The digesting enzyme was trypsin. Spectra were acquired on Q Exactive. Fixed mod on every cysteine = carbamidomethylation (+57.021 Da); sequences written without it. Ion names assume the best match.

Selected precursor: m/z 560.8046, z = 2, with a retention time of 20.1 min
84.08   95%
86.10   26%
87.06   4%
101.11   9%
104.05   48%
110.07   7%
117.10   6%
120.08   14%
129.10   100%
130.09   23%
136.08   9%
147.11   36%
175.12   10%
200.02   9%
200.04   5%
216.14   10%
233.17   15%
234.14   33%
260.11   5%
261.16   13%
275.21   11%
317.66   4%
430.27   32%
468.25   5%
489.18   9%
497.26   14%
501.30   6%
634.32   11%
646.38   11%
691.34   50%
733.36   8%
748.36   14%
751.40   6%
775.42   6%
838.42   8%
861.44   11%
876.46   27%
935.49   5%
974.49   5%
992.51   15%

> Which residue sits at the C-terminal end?
K (lysine).

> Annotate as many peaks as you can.
- y1 +K, 147.11
- y2 +S, 234.14
- y4 +PV, 430.27
- y5 +A, 501.30
- y7 +SY, 751.40
- y9 +PS, 935.49
- y9²⁺, 468.25
- y10 +G, 992.51
- b7, 691.34
- b10 +PVS, 974.49
- y1-H2O, 129.10
- y1-NH3, 130.09
- y2-H2O, 216.14
- a1, 101.11
- imm. K-NH3, 84.08
- imm. Y, 136.08

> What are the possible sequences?
1) KGPSSYAPVSK (secure)

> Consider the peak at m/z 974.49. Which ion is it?
m/z 974.49 is due to b10, that is, the first 10 residues (KGPSSYAPVS), charge 1+.

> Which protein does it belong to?
Cytochrome bd ubiquinol oxidase subunit 1 (cydA, A0A0B7GTI3, Treponema phagedenis), residues 445 to 455.

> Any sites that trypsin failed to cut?
1, on the C-terminal side of K1.